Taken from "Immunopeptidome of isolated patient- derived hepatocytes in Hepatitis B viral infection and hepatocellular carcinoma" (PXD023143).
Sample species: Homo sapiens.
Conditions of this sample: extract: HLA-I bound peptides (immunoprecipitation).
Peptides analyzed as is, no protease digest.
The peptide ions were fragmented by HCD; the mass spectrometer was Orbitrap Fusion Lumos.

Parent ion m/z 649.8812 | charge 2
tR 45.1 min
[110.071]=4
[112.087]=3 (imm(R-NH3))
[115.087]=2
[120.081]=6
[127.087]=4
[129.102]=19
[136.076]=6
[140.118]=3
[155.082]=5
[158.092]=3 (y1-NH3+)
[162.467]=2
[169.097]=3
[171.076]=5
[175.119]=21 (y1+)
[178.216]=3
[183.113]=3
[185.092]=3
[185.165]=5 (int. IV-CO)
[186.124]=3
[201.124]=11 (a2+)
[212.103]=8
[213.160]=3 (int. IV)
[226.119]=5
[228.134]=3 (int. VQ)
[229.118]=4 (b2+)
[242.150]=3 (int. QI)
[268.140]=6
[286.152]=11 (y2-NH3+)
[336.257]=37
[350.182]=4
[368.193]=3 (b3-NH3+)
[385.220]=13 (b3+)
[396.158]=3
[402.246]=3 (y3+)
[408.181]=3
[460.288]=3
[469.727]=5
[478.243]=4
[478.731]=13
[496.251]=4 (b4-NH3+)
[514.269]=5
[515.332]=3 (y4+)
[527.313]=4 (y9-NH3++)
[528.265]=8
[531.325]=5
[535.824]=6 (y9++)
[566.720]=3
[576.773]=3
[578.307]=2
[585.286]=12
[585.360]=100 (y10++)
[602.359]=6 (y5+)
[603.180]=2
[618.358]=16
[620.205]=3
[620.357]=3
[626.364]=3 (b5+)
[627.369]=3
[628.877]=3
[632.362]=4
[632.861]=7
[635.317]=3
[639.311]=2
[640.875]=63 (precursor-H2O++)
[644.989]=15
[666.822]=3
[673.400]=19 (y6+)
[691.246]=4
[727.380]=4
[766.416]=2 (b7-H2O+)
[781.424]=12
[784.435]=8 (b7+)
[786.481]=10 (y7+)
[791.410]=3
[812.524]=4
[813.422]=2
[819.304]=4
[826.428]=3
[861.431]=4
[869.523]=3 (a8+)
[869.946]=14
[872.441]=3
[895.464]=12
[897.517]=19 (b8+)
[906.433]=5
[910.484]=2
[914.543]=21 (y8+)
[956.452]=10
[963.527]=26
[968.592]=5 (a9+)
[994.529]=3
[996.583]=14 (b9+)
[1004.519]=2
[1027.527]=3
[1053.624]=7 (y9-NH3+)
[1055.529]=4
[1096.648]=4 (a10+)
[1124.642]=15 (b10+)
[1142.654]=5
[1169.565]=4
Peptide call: EVRQIASIVQR [99%]
Precursor error: +0.9 ppm; Intensity explained: 50%; Backbone bonds with an ion: 10 of 10; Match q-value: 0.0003; Taxon: Homo sapiens; Residues whose order the peaks leave open: none